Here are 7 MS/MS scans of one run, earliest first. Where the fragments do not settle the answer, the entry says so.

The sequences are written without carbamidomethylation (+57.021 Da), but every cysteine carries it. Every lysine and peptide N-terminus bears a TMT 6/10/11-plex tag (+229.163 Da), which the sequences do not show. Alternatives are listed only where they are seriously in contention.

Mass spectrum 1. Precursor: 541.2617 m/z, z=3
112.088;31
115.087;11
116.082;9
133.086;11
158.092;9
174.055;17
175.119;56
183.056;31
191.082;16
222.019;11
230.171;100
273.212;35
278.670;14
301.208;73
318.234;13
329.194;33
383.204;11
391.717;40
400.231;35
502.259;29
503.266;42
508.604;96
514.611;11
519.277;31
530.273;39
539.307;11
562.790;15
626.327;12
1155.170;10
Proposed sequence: APQS(ph)M(ox)RPEAGPR [99%]
Precursor error: -0.8 ppm
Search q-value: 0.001
From protein: von Willebrand factor A domain-containing protein 1 (Vwa1, Q8R2Z5)
Assigned peaks: 175.119 [y1], 329.194 [y3], 400.231 [y4], 626.327 [y6], 391.717 [y7 2+], 301.208 [b1], 158.092 [y1-NH3], 383.204 [y4-NH3], 562.790 [b8-H3PO4 2+], 273.212 [a1], 508.604 [parent-H3PO4 3+], 112.088 [imm. R-NH3], 230.171 [whole tag]

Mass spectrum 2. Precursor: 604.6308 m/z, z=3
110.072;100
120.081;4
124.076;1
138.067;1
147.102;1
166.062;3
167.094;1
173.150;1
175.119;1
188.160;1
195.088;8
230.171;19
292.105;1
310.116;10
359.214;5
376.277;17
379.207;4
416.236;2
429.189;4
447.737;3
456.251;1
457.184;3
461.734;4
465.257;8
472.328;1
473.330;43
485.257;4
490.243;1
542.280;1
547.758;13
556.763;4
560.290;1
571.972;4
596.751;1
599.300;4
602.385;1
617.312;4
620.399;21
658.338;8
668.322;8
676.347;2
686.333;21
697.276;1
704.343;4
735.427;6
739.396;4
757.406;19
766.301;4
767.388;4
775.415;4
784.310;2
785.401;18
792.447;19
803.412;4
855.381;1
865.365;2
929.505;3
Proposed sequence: EGS(ph)GGSVHGDFPK [90%]; or EGSGGS(ph)VHGDFPK [10%]
Precursor error: +2.7 ppm
From protein: Sorbin and SH3 domain-containing protein 1 (Sorbs1, Q62417)
Assigned peaks for the leading candidate: 376.277 [y1], 473.330 [y2], 620.399 [y3], 735.427 [y4], 792.447 [y5], 929.505 [y6], 465.257 [y6 2+], 359.214 [b1], 416.236 [b2], 697.276 [b5], 784.310 [b6], 596.751 [b10 2+], 602.385 [y3-H2O], 775.415 [y5-NH3], 456.251 [y6-H2O 2+], 485.257 [b3-H3PO4], 542.280 [b4-H3PO4], 599.300 [b5-H3PO4], 686.333 [b6-H3PO4], 766.301 [b6-H2O], 785.401 [b7-H3PO4], 865.365 [b7-H2O], 461.734 [b8-H3PO4 2+], 490.243 [b9-H3PO4 2+], 547.758 [b10-H3PO4 2+], 571.972 [parent-H3PO4 3+], 167.094 [HG-CO internal], 195.088 [HG internal], 310.116 [HGD internal], 457.184 [HGDF internal], 110.072 [imm. H], 120.081 [imm. F], 230.171 [whole tag]

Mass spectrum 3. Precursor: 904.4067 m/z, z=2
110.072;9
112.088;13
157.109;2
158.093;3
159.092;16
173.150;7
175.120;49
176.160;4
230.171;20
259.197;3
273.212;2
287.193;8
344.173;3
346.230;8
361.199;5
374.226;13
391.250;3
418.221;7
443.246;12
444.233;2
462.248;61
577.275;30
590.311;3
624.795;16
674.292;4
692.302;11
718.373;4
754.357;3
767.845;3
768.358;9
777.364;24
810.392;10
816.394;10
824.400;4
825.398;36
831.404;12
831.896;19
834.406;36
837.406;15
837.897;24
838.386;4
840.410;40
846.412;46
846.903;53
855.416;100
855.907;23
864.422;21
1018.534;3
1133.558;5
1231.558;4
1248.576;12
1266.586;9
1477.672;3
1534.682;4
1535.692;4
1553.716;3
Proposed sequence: GSS(ph)FQSGRDDTWR [85%]; or GSSFQS(ph)GRDDTWR [10%]
Precursor error: +5.5 ppm
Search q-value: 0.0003
From protein: Exocyst complex component 2 (Exoc2, Q9D4H1)
Assigned peaks for the leading candidate: 175.120 [y1], 361.199 [y2], 462.248 [y3], 577.275 [y4], 692.302 [y5], 287.193 [b1], 374.226 [b2], 157.109 [y1-H2O], 158.093 [y1-NH3], 344.173 [y2-NH3], 444.233 [y3-H2O], 674.292 [y5-H2O], 443.246 [b3-H3PO4], 590.311 [b4-H3PO4], 718.373 [b5-H3PO4], 1018.534 [b8-H3PO4], 1133.558 [b9-H3PO4], 1248.576 [b10-H3PO4], 624.795 [b10-H3PO4 2+], 768.358 [b12-H3PO4 2+], 259.197 [a1], 346.230 [a2], 855.416 [parent-H3PO4 2+], 112.088 [imm. R-NH3], 159.092 [imm. W], 230.171 [whole tag]

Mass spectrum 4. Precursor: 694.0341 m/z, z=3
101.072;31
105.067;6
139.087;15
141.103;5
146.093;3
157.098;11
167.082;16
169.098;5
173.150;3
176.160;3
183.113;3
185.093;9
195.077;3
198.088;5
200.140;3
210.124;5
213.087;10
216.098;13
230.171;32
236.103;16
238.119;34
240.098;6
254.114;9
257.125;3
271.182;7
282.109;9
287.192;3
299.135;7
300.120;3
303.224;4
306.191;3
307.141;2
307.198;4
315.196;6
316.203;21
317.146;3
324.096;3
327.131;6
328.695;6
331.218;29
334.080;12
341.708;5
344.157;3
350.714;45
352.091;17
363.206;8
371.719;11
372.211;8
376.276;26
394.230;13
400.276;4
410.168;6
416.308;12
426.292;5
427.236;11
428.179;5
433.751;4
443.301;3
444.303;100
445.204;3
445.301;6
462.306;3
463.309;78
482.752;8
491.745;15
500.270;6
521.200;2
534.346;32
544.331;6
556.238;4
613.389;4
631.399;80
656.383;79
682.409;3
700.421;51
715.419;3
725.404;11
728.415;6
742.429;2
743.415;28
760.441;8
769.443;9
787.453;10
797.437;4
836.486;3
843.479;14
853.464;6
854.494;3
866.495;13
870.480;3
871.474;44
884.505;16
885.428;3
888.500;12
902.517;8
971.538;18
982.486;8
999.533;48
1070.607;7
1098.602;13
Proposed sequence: TLPDSQQVPSS(ph)PASK [98%]
Precursor error: +7.2 ppm
From protein: Regulator of G-protein signaling 12 (Rgs12, Q8CGE9)
Assigned peaks: 376.276 [y1], 463.309 [y2], 534.346 [y3], 631.399 [y4], 316.203 [y4 2+], 885.428 [y6], 982.486 [y7], 491.745 [y7 2+], 331.218 [b1], 444.303 [b2], 656.383 [b4], 743.415 [b5], 871.474 [b6], 999.533 [b7], 1098.602 [b8], 445.301 [y2-H2O], 613.389 [y4-H2O], 307.198 [y4-H2O 2+], 700.421 [y5-H3PO4], 350.714 [y5-H3PO4 2+], 787.453 [y6-H3PO4], 394.230 [y6-H3PO4 2+], 884.505 [y7-H3PO4], 426.292 [b2-H2O], 725.404 [b5-H2O], 853.464 [b6-H2O], 303.224 [a1], 416.308 [a2], 715.419 [a5], 843.479 [a6], 971.538 [a7], 1070.607 [a8], 141.103 [PA-CO internal], 157.098 [PS-CO internal], 167.082 [PS-H2O internal], 169.098 [PA internal], 185.093 [PS internal], 198.088 [SQ-H2O internal], 213.087 [PD internal], 216.098 [SQ internal], 257.125 [QQ internal], 282.109 [PDS-H2O internal], 300.120 [PDS internal], 334.080 [PSS(ph)-H2O internal], 344.157 [SQQ internal], 352.091 [PSS(ph) internal], 428.179 [PDSQ internal], 556.238 [PDSQQ internal], 101.072 [imm. Q], 230.171 [whole tag]

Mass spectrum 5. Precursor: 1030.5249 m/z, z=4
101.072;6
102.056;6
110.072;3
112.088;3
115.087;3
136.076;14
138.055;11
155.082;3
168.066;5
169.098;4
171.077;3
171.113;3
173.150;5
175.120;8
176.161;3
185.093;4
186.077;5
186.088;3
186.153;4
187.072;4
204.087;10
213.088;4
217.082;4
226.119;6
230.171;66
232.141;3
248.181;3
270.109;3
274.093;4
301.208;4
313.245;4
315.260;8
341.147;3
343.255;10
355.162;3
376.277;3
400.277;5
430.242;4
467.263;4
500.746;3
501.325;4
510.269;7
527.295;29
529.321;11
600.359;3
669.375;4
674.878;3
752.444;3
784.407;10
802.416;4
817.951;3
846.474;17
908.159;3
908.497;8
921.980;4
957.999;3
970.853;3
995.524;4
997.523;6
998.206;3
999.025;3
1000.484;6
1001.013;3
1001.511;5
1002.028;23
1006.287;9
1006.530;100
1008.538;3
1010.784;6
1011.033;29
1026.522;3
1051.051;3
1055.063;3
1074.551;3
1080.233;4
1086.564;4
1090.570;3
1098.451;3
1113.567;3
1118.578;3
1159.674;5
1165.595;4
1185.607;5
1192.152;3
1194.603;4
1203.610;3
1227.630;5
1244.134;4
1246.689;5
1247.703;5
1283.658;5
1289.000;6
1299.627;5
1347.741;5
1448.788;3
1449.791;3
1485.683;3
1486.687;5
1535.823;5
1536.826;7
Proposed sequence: LGEASDS(ph)ELADADKASVASEVSTTSSTSKPPTGR [75%]; or LGEAS(ph)DSELADADKASVASEVSTTSSTSKPPTGR [20%]
From protein: Centrosomal protein of 170 kDa (Cep170, Q6A065)
Assigned peaks for the leading candidate: 175.120 [y1], 232.141 [y2], 430.242 [y4], 527.295 [y5], 1159.674 [y9], 1246.689 [y10], 1347.741 [y11], 1448.788 [y12], 1535.823 [y13], 817.951 [y14 2+], 1011.033 [y18 2+], 908.159 [y23 3+], 343.255 [b1], 400.277 [b2], 529.321 [b3], 600.359 [b4], 802.416 [b6], 1098.451 [b8], 510.269 [y5-NH3], 1002.028 [y18-H2O 2+], 669.375 [b5-H2O], 784.407 [b6-H2O], 1000.484 [b8-H3PO4], 1113.567 [b9-H3PO4], 1299.627 [b11-H3PO4], 1485.683 [b13-H3PO4], 921.980 [b14-H3PO4 2+], 1001.013 [b16-H3PO4 2+], 315.260 [a1], 501.325 [a3], 102.056 [imm. E], 112.088 [imm. R-NH3], 230.171 [whole tag], 908.497 [y23 3+ 13C], 1001.511 [b16-H3PO4 2+ 13C], 1247.703 [y10 13C], 1449.791 [y12 13C], 1486.687 [b13-H3PO4 13C], 1536.826 [y13 13C]

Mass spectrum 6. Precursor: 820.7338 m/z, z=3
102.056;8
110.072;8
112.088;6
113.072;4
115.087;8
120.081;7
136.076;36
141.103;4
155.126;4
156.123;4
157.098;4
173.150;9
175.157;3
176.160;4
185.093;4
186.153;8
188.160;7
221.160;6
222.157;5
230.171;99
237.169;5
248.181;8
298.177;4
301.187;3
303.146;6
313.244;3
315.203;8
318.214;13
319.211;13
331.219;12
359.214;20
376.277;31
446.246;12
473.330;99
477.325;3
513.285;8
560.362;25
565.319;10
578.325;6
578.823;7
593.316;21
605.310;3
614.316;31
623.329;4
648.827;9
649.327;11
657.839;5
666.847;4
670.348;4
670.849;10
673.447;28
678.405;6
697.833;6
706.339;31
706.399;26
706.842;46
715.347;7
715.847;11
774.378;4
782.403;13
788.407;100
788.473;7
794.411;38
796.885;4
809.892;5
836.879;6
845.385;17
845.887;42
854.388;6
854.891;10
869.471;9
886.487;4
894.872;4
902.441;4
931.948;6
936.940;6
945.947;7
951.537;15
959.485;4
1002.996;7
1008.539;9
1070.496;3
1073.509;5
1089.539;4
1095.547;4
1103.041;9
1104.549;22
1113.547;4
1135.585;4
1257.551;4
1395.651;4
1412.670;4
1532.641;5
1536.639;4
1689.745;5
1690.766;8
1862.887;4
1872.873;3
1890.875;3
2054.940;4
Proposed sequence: ESFLYRSDS(ph)DYDLSPK [85%]; or ESFLYRS(ph)DSDYDLSPK [10%]
Precursor error: +5.4 ppm
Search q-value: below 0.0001
Assigned peaks for the leading candidate: 376.277 [y1], 473.330 [y2], 237.169 [y2 2+], 560.362 [y3], 673.447 [y4], 788.473 [y5], 951.537 [y6], 359.214 [b1], 446.246 [b2], 593.316 [b3], 706.399 [b4], 869.471 [b5], 513.285 [b6 2+], 614.316 [b8 2+], 1135.585 [y8-H3PO4], 1008.539 [b6-NH3], 605.310 [b8-H2O 2+], 648.827 [b9-H3PO4 2+], 706.339 [b10-H3PO4 2+], 845.385 [b12-H3PO4 2+], 331.219 [a1], 565.319 [a3], 678.405 [a4], 298.177 [LSP internal], 102.056 [imm. E], 112.088 [imm. R-NH3], 120.081 [imm. F], 136.076 [imm. Y], 230.171 [whole tag], 649.327 [b9-H3PO4 2+ 13C], 706.842 [b10-H3PO4 2+ 13C]

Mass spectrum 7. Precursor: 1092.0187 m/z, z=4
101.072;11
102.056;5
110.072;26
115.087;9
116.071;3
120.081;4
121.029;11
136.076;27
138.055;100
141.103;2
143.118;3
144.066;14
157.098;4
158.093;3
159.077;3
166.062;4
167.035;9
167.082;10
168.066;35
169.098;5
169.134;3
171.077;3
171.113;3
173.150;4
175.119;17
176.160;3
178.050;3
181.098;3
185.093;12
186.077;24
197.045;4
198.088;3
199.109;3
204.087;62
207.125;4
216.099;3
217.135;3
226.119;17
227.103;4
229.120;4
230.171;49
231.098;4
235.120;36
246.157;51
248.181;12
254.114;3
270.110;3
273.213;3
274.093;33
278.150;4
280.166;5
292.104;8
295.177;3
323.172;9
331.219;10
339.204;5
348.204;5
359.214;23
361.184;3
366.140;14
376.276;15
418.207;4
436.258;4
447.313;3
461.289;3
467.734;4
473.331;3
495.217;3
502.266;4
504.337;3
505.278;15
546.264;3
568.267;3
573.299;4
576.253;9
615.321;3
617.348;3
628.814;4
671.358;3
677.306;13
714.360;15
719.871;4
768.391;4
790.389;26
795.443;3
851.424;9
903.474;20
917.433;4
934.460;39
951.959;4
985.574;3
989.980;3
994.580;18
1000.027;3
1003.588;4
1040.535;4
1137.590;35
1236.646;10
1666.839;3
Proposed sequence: EPSGNHT(ph)PPQLSPSLSQSTYTTGGS(ph)LDVPHIIMQGDAR [35%]; or EPSGNHT(ph)PPQLSPSLSQSTYT(ph)TGGSLDVPHIIMQGDAR [20%]; or EPSGNHT(ph)PPQLSPSLSQSTYTT(ph)GGSLDVPHIIMQGDAR [20%]; or EPSGNHT(ph)PPQLS(ph)PSLSQSTYTTGGSLDVPHIIMQGDAR [10%]
Assigned peaks for the leading candidate: 175.119 [y1], 246.157 [y2], 361.184 [y3], 181.098 [y3 2+], 418.207 [y4], 546.264 [y5], 677.306 [y6], 790.389 [y7], 903.474 [y8], 1040.535 [y9], 1137.590 [y10], 1236.646 [y11], 359.214 [b1], 714.360 [b5], 851.424 [b6], 158.093 [y1-NH3], 934.460 [b7-H3PO4], 467.734 [b7-H3PO4 2+], 628.814 [b10-H3PO4 2+], 331.219 [a1], 198.088 [TGG-H2O internal], 216.099 [TGG internal], 323.172 [PPQ internal], 339.204 [PQL internal], 348.204 [PHI internal], 436.258 [PPQL internal], 461.289 [PHII internal], 101.072 [imm. Q], 102.056 [imm. E], 110.072 [imm. H], 136.076 [imm. Y], 230.171 [whole tag]

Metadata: Material from Mus musculus was analysed. The sample: method: TMT labelled, phosphopeptide enrichment, LC-MS/MS. Protease: trypsin. The fragments were produced by HCD.